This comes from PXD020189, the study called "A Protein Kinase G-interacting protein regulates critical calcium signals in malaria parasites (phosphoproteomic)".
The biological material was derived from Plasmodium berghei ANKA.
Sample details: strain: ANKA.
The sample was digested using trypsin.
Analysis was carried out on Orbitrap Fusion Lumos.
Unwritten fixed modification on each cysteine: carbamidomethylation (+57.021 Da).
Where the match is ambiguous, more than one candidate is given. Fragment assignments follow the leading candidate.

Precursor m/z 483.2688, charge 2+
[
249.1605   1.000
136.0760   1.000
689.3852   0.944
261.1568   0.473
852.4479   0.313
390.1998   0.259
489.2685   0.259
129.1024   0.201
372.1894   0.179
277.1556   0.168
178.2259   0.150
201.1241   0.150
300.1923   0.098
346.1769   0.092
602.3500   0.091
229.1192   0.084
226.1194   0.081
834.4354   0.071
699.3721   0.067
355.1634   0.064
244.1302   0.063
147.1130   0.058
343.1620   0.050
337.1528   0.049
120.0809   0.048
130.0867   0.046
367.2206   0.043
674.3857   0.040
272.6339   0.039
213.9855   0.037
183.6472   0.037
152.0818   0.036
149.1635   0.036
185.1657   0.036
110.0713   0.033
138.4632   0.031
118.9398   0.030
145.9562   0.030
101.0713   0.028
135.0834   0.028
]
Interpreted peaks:
147.11  y_1 +K
261.16  y_2 +N
390.20  y_3 +E
489.27  y_4 +V
602.35  y_5 +L
689.39  y_6 +S
852.45  y_7 +Y
277.16  b_2 +LY
129.10  y_1-H2O
130.09  y_1-NH3
244.13  y_2-NH3
372.19  y_3-H2O
834.44  y_7-H2O
346.18  b_3-H2O
249.16  a_2
201.12  internal-SL
229.12  internal-VE
300.19  internal-SLV
343.16  internal-VEN
136.08  immonium Y
Match: LYSLVENK [confident, 99%]
Elemental formula: C44H72N10O14 | Calculated mass: 964.5229 Da | Mass error: +0.1 ppm | Protein's organism: Plasmodium berghei | Order not fixed by the main ion series: none